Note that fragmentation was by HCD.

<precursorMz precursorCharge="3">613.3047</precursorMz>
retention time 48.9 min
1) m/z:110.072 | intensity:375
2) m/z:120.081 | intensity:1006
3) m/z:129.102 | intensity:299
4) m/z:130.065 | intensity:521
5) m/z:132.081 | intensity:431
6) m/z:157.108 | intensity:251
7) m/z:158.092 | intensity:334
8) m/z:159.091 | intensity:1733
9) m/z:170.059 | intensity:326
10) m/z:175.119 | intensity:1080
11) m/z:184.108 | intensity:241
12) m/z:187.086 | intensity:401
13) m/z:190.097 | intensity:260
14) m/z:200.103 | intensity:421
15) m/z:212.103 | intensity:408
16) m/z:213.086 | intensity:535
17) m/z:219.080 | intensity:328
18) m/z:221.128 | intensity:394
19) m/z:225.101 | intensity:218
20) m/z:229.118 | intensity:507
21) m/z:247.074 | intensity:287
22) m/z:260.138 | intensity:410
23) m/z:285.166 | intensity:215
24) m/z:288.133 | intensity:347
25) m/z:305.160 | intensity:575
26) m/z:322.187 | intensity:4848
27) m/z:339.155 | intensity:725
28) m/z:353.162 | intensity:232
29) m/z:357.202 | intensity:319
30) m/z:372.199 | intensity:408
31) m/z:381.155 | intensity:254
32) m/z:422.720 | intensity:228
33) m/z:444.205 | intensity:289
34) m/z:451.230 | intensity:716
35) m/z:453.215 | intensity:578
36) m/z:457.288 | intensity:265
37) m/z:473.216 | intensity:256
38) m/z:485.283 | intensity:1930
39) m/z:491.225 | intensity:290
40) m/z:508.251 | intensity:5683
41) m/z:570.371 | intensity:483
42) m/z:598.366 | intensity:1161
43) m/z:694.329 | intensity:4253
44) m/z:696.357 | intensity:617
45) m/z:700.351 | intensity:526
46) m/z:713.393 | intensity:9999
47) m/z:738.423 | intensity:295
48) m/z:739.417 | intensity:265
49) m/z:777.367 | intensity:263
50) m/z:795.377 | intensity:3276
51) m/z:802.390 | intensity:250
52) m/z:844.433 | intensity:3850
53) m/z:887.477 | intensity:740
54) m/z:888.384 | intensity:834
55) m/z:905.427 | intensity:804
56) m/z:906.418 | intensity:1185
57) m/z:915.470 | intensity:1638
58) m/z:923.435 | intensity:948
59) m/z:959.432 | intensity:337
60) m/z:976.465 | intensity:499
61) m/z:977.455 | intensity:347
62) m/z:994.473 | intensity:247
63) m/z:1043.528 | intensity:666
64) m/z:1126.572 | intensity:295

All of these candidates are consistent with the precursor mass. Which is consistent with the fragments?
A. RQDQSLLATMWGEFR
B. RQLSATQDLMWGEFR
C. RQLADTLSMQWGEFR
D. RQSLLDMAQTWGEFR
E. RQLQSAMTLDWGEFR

The peptide is RQSLLDMAQTWGEFR (D). Matched b and y ions per candidate: 7 for A, 8 for B, 7 for C, 19 for D and 7 for E.

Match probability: 99%
Fragment annotation: {"b6": 713.393, "y4": 508.251, "y2": 322.187, "y5": 694.329, "b7": 844.433, "y6": 795.377, "b4": 485.283, "imm. W": 159.091, "b8": 915.470, "y7-17": 906.418, "b5": 598.366, "y1": 175.119, "imm. F": 120.081, "y7": 923.435, "y7-18": 905.427, "a8": 887.477, "y5-17^2": 339.155, "y3": 451.230, "b9": 1043.528, "y7-18^2": 453.215, "y2-17": 305.160, "int. LD": 229.118, "y8-18": 976.465, "a5": 570.371, "int. AQ": 200.103, "int. TW-28": 260.138, "b3": 372.199, "int. TW": 288.133, "y8-17": 977.455, "y1-17": 158.092, "int. DM-28": 219.080, "b6^2": 357.202, "b10-18": 1126.572, "y4-17": 491.225, "int. DM": 247.074, "a4": 457.288, "y13^2": 777.367, "int. QTWG": 473.216, "y1-18": 157.108, "y8": 994.473, "b7^2": 422.720, "b2": 285.166}